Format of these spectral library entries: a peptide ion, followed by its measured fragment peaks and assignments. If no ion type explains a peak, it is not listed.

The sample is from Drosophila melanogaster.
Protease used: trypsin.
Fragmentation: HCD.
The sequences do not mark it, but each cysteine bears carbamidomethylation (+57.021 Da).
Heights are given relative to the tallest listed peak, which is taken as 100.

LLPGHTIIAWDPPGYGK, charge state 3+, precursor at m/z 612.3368
110.072	8	Imm-H
129.103	5	y1-H2O
136.076	4	Imm-Y
159.093	17	Imm-W
199.182	42	a2
204.136	4	y2
227.176	10	b2
292.142	5	internal PGH
302.115	4	internal WD
309.667	5	y6++
393.190	7	internal PGHT
424.221	3	y4
506.275	10	internal PGHTI
521.275	17	y5
600.316	8	y11-NH3++
601.349	4	b6-H2O
618.328	100	y6
733.354	5	y7
919.437	3	y8
990.469	5	y9
1103.558	3	y10
Confidence: 0.99

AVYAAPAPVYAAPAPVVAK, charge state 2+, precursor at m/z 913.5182
129.103	45	y1-H2O
136.076	85	Imm-Y
147.113	37	y1
201.124	35	y2-NH3
240.136	27	internal AAP
306.146	40	internal YAA
334.177	62	b3
360.194	38	internal PVY
365.219	39	internal PAPV
405.214	78	b4
431.230	34	internal APVY
513.342	32	y5
681.434	100	y7
752.468	36	y8
986.567	52	y10
1182.699	76	y12
1350.783	91	y14
1351.788	98	y14 13C
Confidence: 0.99

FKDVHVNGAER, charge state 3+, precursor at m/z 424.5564
110.072	36	Imm-H
120.082	100	Imm-F
175.120	35	y1
237.135	12	internal VH
352.163	15	internal DVH
391.701	20	y7++
432.222	19	y4
480.258	8	internal KDVH
498.749	12	y9++
529.237	10	y5-NH3
546.266	52	y5
562.797	12	y10++
627.325	13	b5
645.334	46	y6
782.395	12	y7
Confidence: 0.99